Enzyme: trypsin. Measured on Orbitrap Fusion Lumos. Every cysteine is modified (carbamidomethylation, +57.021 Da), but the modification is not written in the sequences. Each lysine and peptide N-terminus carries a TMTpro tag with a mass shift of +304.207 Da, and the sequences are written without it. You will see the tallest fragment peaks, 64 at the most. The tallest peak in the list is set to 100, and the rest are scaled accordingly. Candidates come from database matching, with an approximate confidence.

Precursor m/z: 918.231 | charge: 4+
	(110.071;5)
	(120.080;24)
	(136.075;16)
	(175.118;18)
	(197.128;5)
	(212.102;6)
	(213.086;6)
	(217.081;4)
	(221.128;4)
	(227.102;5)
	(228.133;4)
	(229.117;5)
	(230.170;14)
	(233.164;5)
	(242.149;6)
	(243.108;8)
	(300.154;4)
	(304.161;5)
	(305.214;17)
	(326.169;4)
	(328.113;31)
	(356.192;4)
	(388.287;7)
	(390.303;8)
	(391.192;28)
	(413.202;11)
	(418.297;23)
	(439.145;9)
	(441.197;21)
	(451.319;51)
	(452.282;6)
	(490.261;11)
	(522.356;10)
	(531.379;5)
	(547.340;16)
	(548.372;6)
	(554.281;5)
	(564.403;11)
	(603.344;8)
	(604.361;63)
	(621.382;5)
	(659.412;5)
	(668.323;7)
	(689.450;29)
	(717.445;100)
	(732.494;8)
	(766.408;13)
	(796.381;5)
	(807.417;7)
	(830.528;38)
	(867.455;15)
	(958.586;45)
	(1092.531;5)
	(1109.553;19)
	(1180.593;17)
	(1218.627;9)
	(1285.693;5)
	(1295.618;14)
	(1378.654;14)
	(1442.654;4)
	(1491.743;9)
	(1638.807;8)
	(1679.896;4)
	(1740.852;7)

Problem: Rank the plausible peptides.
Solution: {"LEGLIQPDDLINQLTFIM(+15.99)DANQTYLVSER": 0.99}

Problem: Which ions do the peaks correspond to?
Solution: 120.080 = imm. F, 136.075 = imm. Y, 175.118 = y1, 213.086 = internal-PD, 217.081 = internal-SE, 228.133 = internal-IN, 229.117 = internal-DL, 242.149 = internal-IQ, 243.108 = internal-NQ, 300.154 = internal-EGL, 304.161 = y2, 305.214 = cleaved tag, 328.113 = internal-PDD, 356.192 = internal-INQ, 390.303 = a1, 391.192 = y3, 418.297 = b1, 441.197 = internal-PDDL, 452.282 = internal-LIQP, 490.261 = y4, 547.340 = b2, 554.281 = internal-PDDLI, 603.344 = y5, 604.361 = b3, 668.323 = internal-PDDLIN, 689.450 = a4, 717.445 = b4, 766.408 = y6, 830.528 = b5, 867.455 = y7, 958.586 = b6, 1092.531 = y9-NH3, 1109.553 = y9, 1180.593 = y10, 1285.693 = b9, 1295.618 = y11, 1378.654 = y12-CH4SO, 1442.654 = y12, 1491.743 = y13-CH4SO, 1638.807 = y14-CH4SO

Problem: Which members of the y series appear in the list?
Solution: y1, y2, y3, y4, y5, y6, y7, y9, y10, y11 and y12.

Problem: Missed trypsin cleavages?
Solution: Missed sites: 0.